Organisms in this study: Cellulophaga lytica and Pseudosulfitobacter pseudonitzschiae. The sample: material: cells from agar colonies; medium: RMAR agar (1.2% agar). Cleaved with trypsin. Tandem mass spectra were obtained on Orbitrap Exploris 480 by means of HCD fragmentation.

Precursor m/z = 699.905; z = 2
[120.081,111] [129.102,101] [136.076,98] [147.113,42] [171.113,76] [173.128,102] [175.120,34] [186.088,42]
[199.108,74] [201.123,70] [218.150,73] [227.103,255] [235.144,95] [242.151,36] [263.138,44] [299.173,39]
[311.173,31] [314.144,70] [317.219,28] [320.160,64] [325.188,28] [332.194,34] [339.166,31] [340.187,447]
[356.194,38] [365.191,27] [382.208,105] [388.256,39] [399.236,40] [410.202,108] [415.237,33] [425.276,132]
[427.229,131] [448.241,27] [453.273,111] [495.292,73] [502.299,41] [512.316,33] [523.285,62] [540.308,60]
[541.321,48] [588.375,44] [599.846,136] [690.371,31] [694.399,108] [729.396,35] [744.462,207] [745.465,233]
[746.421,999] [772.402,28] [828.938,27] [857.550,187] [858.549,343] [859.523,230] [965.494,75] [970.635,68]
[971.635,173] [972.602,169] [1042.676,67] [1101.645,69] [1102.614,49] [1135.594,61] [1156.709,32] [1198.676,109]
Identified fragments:
746.421  y7
340.187  int(PEL)
599.846  y11(2+)
120.081  F immonium
453.273  int(PELI)
1198.676  y11
173.128  a2
129.102  y1-H2O
218.150  y2
201.123  b2
540.308  b5
147.113  y1
502.299  y5
299.173  int(LNA)
729.396  y7-NH3
332.194  y3
415.237  int(IPFG)
325.188  y6(2+)
Likeliest peptide: VTPELIPFGLNAK
Probability correct: 0.99
Elemental formula: C66H107N15O18; Theoretical neutral mass: 1397.7919 Da; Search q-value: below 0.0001; From protein: Uncharacterized protein (Celly_0380, F0RI89); Location: 154-166; Order taken from the database: V1-T2, P3-L5, G9-L10
Apparently also in the isolation window: LGANAILGVSLAVAK [z=2] - b2 171.113, b3 242.151, y3 317.219, b4 356.194, y4 388.256, b5 427.229, y6 588.375, y8 744.462, y9 857.550, y10 970.635